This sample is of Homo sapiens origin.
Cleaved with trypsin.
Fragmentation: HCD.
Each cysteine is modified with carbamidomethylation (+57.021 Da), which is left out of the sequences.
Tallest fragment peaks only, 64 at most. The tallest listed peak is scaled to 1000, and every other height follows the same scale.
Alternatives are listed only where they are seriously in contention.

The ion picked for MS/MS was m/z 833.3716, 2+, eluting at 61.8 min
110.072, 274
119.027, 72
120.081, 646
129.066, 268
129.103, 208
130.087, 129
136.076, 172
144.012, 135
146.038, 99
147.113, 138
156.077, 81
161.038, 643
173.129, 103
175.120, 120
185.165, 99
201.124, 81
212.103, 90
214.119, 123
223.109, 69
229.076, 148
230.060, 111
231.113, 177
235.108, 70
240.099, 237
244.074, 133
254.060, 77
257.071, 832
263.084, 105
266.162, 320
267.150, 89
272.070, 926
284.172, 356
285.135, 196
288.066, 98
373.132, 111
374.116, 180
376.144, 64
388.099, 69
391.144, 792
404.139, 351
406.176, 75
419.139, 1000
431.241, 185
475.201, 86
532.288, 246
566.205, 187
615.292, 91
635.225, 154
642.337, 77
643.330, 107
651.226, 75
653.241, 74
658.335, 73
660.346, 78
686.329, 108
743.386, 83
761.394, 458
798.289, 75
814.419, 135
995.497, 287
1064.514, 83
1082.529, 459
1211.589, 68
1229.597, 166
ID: CQ(+0.98)FFSYATQTFHK
Probability: 85%
Alternatives: Q(+0.98)CFFSYATQTFHK (10%)
Two adjacent residues could be the other way round.
Calculated mass: 1664.7293 Da
Matched intensity: 52%
Bonds covered: 9 of 12
Source protein: Plasma kallikrein (KLKB1, P03952)
Species: Homo sapiens
Neutral mass: 1664.729 Da
Residues the ladder does not order: C1-F3, Y6-A7
Interpreted peaks for the leading candidate: 110.072 immonium H, 120.081 immonium F, 129.103 y1-H2O, 130.087 y1-NH3, 136.076 immonium Y, 147.113 y1, 235.108 internal FS, 266.162 y2-H2O, 272.070 b2-H2O, 284.172 y2, 285.135 internal FH, 419.139 b3-H2O, 431.241 y3, 532.288 y4, 566.205 b4-H2O, 642.337 y5-H2O, 653.241 b5-H2O, 660.346 y5, 743.386 y6-H2O, 761.394 y6, 814.419 y7-H2O, 995.497 y8, 1064.514 y9-H2O, 1082.529 y9, 1211.589 y10-H2O, 1229.597 y10